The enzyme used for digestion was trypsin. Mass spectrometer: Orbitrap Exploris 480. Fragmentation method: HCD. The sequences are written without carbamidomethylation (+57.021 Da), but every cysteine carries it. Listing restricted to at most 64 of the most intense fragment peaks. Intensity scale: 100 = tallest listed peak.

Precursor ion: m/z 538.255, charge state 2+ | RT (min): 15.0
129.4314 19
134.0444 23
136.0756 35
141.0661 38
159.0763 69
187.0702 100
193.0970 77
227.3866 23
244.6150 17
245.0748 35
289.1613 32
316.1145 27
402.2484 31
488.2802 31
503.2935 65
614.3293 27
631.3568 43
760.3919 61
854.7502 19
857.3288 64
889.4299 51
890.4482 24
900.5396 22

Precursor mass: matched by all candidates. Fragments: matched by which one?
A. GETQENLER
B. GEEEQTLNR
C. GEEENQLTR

The answer is B.

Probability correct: 99%
Annotation:
a2 159.08
b2 187.07
y2 289.16
b3 316.11
y3 402.25
y4 503.29
y5-NH3 614.33
y5 631.36
y6 760.39
y7 889.43